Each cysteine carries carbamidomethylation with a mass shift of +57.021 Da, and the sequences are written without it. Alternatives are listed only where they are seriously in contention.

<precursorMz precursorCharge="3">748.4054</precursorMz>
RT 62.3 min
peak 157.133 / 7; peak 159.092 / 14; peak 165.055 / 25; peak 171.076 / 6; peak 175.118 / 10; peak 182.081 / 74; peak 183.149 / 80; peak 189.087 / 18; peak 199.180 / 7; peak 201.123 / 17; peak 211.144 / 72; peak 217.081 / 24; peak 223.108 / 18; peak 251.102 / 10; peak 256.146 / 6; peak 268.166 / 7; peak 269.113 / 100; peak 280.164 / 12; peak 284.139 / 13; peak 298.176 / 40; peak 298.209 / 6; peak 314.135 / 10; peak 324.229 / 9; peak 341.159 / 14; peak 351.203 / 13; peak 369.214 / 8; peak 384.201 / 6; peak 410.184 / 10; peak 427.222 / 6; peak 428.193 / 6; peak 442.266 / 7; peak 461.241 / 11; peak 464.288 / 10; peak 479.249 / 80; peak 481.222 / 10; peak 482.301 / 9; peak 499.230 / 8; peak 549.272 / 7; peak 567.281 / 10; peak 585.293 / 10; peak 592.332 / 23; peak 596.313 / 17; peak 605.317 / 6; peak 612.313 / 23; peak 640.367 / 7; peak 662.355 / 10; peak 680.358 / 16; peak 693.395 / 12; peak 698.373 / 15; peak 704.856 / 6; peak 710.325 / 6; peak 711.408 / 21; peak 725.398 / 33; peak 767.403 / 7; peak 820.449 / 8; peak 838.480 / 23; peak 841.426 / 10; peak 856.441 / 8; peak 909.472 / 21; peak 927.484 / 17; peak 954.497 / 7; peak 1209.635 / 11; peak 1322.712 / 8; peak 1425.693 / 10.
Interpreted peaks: 182.081 y1; 269.113 y2; 479.249 y4; 592.332 y5; 217.081 b2; 314.135 b3; 427.222 b4; 585.293 b6; 698.373 b7; 856.441 b9; 927.484 b10; 1425.693 b15; 251.102 y2-18; 461.241 y4-18; 567.281 b6-18; 680.358 b7-18; 767.403 b8-18; 909.472 b10-18; 189.087 a2; 183.149 internal-PL-28; 201.123 internal-IS; 211.144 internal-PL; 256.146 internal-PW-28; 268.166 internal-PLG; 280.164 internal-PIS-18; 284.139 internal-PW; 298.176 internal-PIS; 324.229 internal-ILP; 341.159 internal-PWG; 369.214 internal-PLGT; 428.193 internal-PWGS; 499.230 internal-PWGSA; 612.313 internal-PWGSAL; 159.092 immonium W
Peptide: SEPLGTISAAPWGSALILPISY
Probability correct: 99%
Modifications: none
Backbone bonds with an ion: 12 of 21
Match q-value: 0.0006
Measured neutral mass: 2242.194 Da
Order not fixed by the main ion series: S1-E2, G5-T6, S8-A9, P11-A15, P19-I20

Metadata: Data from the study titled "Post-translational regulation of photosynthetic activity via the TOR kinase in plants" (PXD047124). The sample under study is from Nicotiana benthamiana. Conditions of this sample: material: leaf; treatment: biotin labelling; time: 2 h; extract: streptavidin enrichment of biotinylated proteins. Protease used: trypsin. For these measurements the instrument was Q Exactive and fragmentation was done by HCD.